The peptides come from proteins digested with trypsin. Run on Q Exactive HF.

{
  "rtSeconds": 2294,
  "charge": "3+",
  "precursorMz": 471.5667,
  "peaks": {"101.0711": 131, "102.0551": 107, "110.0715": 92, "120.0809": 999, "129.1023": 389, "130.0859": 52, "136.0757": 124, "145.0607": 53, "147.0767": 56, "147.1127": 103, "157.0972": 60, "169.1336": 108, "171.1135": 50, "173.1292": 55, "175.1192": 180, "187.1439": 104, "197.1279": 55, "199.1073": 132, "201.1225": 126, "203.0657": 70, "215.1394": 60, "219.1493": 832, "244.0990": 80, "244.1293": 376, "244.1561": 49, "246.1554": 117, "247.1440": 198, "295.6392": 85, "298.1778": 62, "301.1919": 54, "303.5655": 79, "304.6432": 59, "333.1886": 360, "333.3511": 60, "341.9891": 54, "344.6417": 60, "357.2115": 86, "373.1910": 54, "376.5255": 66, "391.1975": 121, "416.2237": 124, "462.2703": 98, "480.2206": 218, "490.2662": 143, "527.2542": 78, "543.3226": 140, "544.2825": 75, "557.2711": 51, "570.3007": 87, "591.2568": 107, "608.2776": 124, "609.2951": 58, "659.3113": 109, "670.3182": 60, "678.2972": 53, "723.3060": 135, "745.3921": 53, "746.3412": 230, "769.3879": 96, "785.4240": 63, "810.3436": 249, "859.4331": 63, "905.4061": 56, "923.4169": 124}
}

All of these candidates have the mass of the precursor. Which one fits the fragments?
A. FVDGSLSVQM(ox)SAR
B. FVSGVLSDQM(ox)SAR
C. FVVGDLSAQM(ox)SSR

Which one? B, FVSGVLSDQM(ox)SAR. b and y ions with a match: 7 for A, 12 for B and 2 for C.

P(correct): 99%
Assignments: y1 = 175.1192; y2 = 246.1554; y3 = 333.1886; y4 = 480.2206; y5 = 608.2776; y5 2+ = 304.6432; y6 = 723.3060; y7 = 810.3436; y8 = 923.4169; b2 = 247.1440; b4 = 391.1975; b5 = 490.2662; y4-CH4SO = 416.2237; y5-CH4SO = 544.2825; y5-NH3 = 591.2568; y5-H2O 2+ = 295.6392; y6-CH4SO = 659.3113; y7-CH4SO = 746.3412; y8-H2O = 905.4061; b4-H2O = 373.1910; a2 = 219.1493; a5 = 462.2703; int(GV-CO) = 129.1023; int(SG) = 145.0607; int(GV) = 157.0972; int(LS-CO) = 173.1292; int(LS) = 201.1225; int(SD) = 203.0657; int(VSG) = 244.1293; int(SGVL) = 357.2115; immonium Q = 101.0711; immonium F = 120.0809